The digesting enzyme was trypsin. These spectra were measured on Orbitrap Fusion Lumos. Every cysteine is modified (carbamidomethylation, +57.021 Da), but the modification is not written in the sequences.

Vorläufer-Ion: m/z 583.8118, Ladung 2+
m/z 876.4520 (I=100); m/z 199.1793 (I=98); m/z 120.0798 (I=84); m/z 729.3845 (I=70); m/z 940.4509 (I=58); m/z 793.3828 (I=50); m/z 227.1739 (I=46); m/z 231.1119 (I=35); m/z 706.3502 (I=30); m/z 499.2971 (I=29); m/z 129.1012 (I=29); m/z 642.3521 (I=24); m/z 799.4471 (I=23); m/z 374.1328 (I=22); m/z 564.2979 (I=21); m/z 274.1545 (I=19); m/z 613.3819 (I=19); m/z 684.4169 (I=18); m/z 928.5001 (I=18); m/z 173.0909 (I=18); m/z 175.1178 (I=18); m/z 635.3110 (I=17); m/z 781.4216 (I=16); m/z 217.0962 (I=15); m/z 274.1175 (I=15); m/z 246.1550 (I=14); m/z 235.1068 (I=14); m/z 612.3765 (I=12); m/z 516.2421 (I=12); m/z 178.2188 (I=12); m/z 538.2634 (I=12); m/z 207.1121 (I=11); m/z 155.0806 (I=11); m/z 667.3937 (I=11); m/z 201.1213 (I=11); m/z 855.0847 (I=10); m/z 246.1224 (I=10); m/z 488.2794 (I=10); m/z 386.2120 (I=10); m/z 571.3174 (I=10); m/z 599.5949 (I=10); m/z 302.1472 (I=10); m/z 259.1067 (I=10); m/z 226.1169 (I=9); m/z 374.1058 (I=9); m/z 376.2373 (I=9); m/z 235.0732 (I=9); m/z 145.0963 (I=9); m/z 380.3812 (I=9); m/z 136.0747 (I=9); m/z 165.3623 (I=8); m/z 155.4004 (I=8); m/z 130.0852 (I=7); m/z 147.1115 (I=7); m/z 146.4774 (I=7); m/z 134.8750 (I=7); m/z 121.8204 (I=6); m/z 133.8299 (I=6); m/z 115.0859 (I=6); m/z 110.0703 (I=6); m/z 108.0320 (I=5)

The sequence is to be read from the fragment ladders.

The 2+ precursor ion, m/z 583.8118, has neutral mass 1165.609 Da.

y series (read from the C-terminus; start 19.018, water plus a proton):
y1 175.1178: +156.1000 = R
y2 246.1550: +71.0372 = A
y4 488.2794: +242.1244 = a mass that would fit E + L/I, or K + N
y5 635.3110: +147.0316 = M(+15.99)
y6 706.3502: +71.0392 = A
y7 793.3828: +87.0326 = S
y8 940.4509: +147.0681 = F
Mass difference, last y ion to MH+: 226.17 = tentatively L/I + L/I

Together the steps give [226.17]FSAM[Oxidation][242.1244]AR, with each open stretch written as its mass.

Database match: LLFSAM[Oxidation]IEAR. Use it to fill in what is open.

- LL: calculated 226.168, observed 226.17
- IE: calculated 242.127, observed 242.1244
Total: 1165.617 Da calculated, 1165.609 Da from the precursor.

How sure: 99%
Peaks accounted for:
y1	175.1178
y2	246.1550
y4	488.2794
y5	635.3110
y6	706.3502
y7	793.3828
y8	940.4509
b2	227.1739
y5-CH4SO	571.3174
y6-CH4SO	642.3521
y7-CH4SO	729.3845
y8-CH4SO	876.4520
a2	199.1793
immonium F	120.0798